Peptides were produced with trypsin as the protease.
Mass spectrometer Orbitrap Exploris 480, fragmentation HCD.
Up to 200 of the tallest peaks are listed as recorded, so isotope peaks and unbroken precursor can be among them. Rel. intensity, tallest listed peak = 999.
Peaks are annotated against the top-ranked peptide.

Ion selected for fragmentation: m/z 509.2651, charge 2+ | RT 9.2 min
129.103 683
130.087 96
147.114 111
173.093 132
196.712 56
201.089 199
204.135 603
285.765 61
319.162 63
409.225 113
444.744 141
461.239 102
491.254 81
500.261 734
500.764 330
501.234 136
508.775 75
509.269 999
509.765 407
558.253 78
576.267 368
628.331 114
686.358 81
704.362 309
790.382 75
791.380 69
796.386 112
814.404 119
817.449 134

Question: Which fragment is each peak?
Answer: 147.114: y1; 204.135: y2; 319.162: y3; 461.239: y5; 576.267: y6; 704.362: y7; 817.449: y8; 409.225: y8 2+; 444.744: y9 2+; 201.089: b2; 628.331: b6; 814.404: b8; 129.103: y1-H2O; 130.087: y1-NH3; 558.253: y6-H2O; 686.358: y7-H2O; 796.386: b8-H2O; 173.093: a2; 500.261: precursor-H2O 2+; 509.269: precursor 2+; 500.764: precursor-H2O 2+ iso1

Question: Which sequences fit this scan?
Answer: EALKN(deam)AADGK, probability 0.99

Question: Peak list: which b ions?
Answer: b2, b6 and b8.

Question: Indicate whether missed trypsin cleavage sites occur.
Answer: Missed cleavage count: 1; located after K4.

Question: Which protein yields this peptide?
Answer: DNA binding domain-containing protein, excisionase family (SAMN02745219_01704, A0A1M6GEJ8, Desulfofundulus thermosubterraneus), residues 201 to 210.